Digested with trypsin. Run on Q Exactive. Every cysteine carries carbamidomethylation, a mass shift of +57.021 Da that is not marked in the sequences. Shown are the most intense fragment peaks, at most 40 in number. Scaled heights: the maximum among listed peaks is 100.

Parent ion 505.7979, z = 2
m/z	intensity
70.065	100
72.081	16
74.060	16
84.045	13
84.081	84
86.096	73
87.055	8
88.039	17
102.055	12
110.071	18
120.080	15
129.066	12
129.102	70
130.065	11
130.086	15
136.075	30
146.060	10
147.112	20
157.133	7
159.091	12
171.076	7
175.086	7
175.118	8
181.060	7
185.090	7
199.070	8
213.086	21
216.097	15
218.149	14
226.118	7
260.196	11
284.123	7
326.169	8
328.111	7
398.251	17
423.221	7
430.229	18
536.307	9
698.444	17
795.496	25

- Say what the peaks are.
  - P immonium, 70.065
- K-NH3 immonium, 84.081
- L/I immonium, 86.096
- y1-H2O+, 129.102
- y7+, 795.496
- int PD, 213.086
- y1+, 147.112
- y6+, 698.444
- D immonium, 88.039
- y7++, 398.251
- a1+, 74.060
- b2+, 216.097
- y1-NH3+, 130.086
- y2+, 260.196
- int PPDLL, 536.307
- int PDL, 326.169
- N immonium, 87.055
- b2-NH3+, 199.070
- int PD-CO, 185.090
- int PPDL, 423.221

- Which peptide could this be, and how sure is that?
  1) TNPPDLLLK 0.99

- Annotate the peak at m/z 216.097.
  You are looking at b2+ at m/z 216.097, which corresponds to the first 2 residues (TN), charge 1+.